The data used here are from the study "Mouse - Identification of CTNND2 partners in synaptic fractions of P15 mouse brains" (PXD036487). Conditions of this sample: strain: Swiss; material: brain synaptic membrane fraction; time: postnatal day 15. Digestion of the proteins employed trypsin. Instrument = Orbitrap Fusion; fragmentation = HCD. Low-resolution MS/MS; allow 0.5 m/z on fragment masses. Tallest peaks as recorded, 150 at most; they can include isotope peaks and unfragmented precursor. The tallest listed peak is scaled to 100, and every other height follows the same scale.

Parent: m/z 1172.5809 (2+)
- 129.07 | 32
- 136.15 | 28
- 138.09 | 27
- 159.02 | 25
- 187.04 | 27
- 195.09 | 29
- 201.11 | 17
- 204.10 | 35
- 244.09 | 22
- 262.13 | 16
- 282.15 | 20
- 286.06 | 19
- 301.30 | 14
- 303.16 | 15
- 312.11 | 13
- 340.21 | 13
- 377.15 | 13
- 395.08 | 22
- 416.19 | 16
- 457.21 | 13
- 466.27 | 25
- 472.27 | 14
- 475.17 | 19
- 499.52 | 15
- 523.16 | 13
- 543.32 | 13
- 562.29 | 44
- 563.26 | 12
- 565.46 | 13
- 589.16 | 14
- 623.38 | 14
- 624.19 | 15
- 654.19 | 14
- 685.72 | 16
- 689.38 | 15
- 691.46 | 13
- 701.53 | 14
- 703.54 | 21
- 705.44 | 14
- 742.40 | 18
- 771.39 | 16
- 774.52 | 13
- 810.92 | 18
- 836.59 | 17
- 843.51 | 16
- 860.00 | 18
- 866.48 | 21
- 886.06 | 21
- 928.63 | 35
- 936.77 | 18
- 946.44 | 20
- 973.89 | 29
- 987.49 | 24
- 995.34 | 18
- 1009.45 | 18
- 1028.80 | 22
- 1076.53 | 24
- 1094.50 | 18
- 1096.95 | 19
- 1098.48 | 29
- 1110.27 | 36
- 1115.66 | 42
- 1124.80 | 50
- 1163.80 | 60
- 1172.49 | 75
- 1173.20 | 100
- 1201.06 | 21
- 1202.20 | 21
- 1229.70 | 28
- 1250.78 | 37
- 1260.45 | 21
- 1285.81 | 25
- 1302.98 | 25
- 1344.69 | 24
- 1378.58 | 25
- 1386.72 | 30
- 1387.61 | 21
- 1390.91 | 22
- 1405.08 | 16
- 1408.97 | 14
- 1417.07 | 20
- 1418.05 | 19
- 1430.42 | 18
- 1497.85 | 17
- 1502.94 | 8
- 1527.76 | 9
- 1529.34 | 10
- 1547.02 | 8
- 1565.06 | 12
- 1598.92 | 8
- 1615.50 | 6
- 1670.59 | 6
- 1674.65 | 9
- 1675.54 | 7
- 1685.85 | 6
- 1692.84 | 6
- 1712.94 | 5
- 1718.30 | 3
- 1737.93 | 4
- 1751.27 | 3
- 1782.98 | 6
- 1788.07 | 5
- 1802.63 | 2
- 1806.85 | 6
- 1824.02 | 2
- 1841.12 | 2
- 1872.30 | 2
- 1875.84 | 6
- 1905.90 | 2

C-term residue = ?
The residue is lysine (K).

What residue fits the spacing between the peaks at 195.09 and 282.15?
The distance between the peaks is 87.06, which fits the residue mass of serine (S), 87.03.

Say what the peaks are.
m/z 262.13: y2 +DK
m/z 475.17: y5 +GGV
m/z 562.29: y6 +S
m/z 774.52: y8 +LV
m/z 1115.66: y12
m/z 1285.81: y14 +GL
m/z 1692.84: y17 +EFM
m/z 195.09: b2 +GH
m/z 282.15: b3 +S
m/z 466.27: b5 +LA
m/z 1229.70: b12
m/z 1782.98: b18
m/z 129.07: y1-H2O
m/z 457.21: y5-H2O
m/z 377.15: b4-H2O
m/z 1098.48: b11-H2O
m/z 1163.80: parent-H2O(2+)
m/z 563.26: y6 iso1

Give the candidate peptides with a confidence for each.
GHSLAGEEFMGLGLGNLVSGGVDK
P(correct): 0.99

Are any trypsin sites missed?
Zero.

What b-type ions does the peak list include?
b2, b3, b5, b12 and b18.

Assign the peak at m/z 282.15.
m/z 282.15 is b3: the first 3 residues (GHS), charge 1+.

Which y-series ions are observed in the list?
y2, y5, y6, y8, y12, y14 and y17.